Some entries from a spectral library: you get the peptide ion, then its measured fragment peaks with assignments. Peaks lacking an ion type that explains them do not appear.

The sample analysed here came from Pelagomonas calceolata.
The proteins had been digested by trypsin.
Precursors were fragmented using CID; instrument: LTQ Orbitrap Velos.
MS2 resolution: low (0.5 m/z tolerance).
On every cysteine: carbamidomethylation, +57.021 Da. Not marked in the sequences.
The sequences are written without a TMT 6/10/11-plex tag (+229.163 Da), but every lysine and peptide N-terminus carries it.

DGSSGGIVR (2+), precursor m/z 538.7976
    175.1  411 (y1)
    345.2  477 (b1)
    489.2  115 (b3)
    501.3  102 (y5)
    588.4  109 (y6)
    633.4  100 (b5)
    675.4  92 (y7)
    690.4  781 (b6)
    691.3  265 (b6 M+1)
    732.4  750 (y8)
    733.5  214 (y8 M+1)
    803.5  999 (b7)
    804.5  340 (b7 M+1)
    902.5  495 (b8)
Confidence: 99%

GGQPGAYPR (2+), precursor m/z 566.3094
    175.0  113 (y1)
    255.1  405 (y2-NH3)
    272.1  158 (y2)
    287.1  132 (b1)
    344.2  144 (b2)
    418.1  184 (y3-NH3)
    435.2  121 (y3)
    444.2  397 (a3)
    472.2  999 (b3)
    473.2  328 (b3 M+1)
    626.4  242 (b5)
    660.4  867 (y6)
    661.4  294 (y6 M+1)
    669.4  316 (a6)
    697.4  979 (b6)
    698.4  234 (b6 M+1)
    832.5  269 (a7)
    845.5  125 (y8)
    860.5  891 (b7)
    861.5  394 (b7 M+1)
    957.6  180 (b8)
Confidence: 99%

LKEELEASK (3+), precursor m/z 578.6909
    343.2  110 (b1)
    376.2  224 (y1)
    415.3  211 (b3^2+)
    463.3  144 (y2)
    480.1  999 (b4^2+)
    534.3  215 (y3)
    536.8  502 (b5^2+)
    600.9  500 (b6^2+)
    636.4  176 (b7^2+)
    663.4  157 (y4)
    679.8  194 (b8^2+)
    776.5  128 (y5)
Confidence: 99%

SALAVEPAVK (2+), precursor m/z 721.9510
    317.3  90 (b1)
    360.3  65 (a2)
    376.3  222 (y1)
    377.4  38 (y1 M+1)
    388.3  187 (b2)
    473.3  59 (a3)
    475.4  112 (y2)
    501.4  328 (b3)
    502.3  81 (b3 M+1)
    544.4  103 (a4)
    572.4  451 (b4)
    573.4  117 (b4 M+1)
    643.5  999 (y4)
    644.5  246 (y4 M+1)
    671.5  327 (b5)
    672.5  115 (b5 M+1)
    754.5  135 (y5-H2O)
    772.6  242 (y5)
    773.6  93 (y5 M+1)
    800.6  545 (b6)
    801.5  219 (b6 M+1)
    871.6  171 (y6)
    872.6  72 (y6 M+1)
    942.7  195 (y7)
    943.7  65 (y7 M+1)
    968.7  50 (b8)
    1055.7  61 (y8)
    1067.7  56 (b9)
    1068.7  40 (b9 M+1)
Confidence: 99%

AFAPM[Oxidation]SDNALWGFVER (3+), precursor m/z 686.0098
    403.2  48 (y3)
    448.2  35 (b2)
    519.3  123 (b3)
    520.3  34 (b3 M+1)
    540.3  41 (b8^2+)
    550.3  75 (y4)
    551.2  29 (y4 M+1)
    567.1  86 (b9-H2O^2+)
    575.8  999 (b9^2+)
    607.3  392 (y5)
    608.2  116 (y5 M+1)
    632.3  171 (b10^2+)
    725.5  295 (b11^2+)
    753.9  83 (b12^2+)
    763.4  45 (b5)
    793.4  344 (y6)
    794.4  120 (y6 M+1)
    827.5  60 (b13^2+)
    877.2  81 (b14^2+)
    906.5  126 (y7)
    907.5  48 (y7 M+1)
    1150.6  36 (b9)
    1263.6  46 (b10)
    1264.6  30 (b10 M+1)
Confidence: 99%